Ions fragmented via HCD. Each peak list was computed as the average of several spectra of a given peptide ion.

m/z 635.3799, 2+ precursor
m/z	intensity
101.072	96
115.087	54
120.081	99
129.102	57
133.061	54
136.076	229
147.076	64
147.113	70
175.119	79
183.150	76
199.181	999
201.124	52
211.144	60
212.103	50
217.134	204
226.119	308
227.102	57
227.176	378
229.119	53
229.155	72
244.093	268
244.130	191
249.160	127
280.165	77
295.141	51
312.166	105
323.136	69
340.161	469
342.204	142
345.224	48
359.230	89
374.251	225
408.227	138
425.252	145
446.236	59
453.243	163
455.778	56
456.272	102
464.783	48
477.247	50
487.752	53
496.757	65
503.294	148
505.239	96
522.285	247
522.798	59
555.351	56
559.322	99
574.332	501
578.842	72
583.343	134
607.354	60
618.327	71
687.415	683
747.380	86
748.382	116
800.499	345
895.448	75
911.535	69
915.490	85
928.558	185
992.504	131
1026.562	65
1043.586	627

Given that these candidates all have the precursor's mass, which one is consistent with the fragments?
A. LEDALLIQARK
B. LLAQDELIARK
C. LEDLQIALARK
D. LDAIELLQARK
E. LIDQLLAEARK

E: LIDQLLAEARK.

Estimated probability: 99%
Fragment annotation:
imm(Q) 101.072
y1-18 129.102
y1 147.113
a2 199.181
int ID-28 201.124
b2 227.176
int ID 229.119
int DQ 244.093
b3 342.204
y3 374.251
y8-18^2 455.778
y8-17^2 456.272
y8^2 464.783
y4 503.294
a5 555.351
y5 574.332
y10^2 578.842
b5 583.343
y6 687.415
y7 800.499
y8-17 911.535
y8 928.558
y9-17 1026.562
y9 1043.586